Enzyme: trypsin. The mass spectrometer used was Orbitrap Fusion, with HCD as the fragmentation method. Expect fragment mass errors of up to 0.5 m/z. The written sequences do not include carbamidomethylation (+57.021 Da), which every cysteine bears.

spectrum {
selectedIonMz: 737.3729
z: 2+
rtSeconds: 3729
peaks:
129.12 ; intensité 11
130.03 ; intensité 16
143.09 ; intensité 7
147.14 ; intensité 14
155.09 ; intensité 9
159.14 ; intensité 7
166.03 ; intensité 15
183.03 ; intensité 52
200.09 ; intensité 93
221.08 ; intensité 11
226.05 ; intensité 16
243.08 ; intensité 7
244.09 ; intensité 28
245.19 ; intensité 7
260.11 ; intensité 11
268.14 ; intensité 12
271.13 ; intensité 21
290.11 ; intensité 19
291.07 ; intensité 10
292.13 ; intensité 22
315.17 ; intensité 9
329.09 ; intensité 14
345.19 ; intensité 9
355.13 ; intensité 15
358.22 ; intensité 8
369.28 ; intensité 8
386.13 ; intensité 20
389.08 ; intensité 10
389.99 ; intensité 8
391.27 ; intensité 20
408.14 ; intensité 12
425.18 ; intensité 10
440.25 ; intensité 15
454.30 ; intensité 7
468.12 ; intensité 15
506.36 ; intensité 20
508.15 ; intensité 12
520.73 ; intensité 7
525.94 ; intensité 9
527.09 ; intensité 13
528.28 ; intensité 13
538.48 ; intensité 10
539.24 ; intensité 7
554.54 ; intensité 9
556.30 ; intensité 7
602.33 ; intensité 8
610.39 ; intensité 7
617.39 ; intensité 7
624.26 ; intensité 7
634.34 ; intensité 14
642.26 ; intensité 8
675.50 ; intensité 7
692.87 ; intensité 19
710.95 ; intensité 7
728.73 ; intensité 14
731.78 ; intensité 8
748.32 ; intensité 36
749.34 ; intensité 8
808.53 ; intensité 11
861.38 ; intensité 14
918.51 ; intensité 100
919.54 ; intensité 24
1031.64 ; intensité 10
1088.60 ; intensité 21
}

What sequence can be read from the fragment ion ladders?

Precursor neutral mass is 1472.731 Da (m/z 737.3729, charge state 2+).

y ladder, read from the C-terminal end, beginning with water plus a proton (19.018):
y1 147.14: +128.12 = K/Q
y2 260.11: +112.97 = L/I
y3 391.27: +131.16 = M
y4 506.36: +115.09 = D
y5 634.34: +127.98 = K/Q
y6 748.32: +113.98 = N
y7 861.38: +113.06 = L/I
y8 918.51: +57.13 = G
y9 1031.64: +113.13 = L/I
y10 1088.60: +56.96 = G
Last y -> MH+ (whole peptide): 385.14 = a stretch that the mass alone does not identify

The b ladder begins at 1.007 (a proton) and is read from the N-terminus:
b2 200.09: +199.08 = a mass that would fit A + K/Q
b3 271.13: +71.04 = A
b4 386.13: +115.00 = D
b6 556.30: +170.17 = a mass that would fit A + V, or G + L/I

Reading, N- to C-terminus: [199.08]ADGLGLN(K/Q)DML(K/Q) (unresolved stretches are given as masses). Each L may be isoleucine.

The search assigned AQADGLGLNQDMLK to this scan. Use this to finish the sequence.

- AQ: calculated 199.096, observed 199.08
The peptide's calculated mass is 1472.729 Da.

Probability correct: 0.99
Marked peaks:
y1-18 129.12
y1 147.14
b2-17 183.03
b2 200.09
a3 243.08
y2 260.11
b3 271.13
a4 358.22
b4-17 369.28
b4 386.13
y3 391.27
b5-18 425.18
y4 506.36
a6 528.28
b6 556.30
y11^2 602.33
y5-17 617.39
y5 634.34
y6 748.32
y6+i 749.34
y7 861.38
y8 918.51
y8+i 919.54
y9 1031.64
y10 1088.60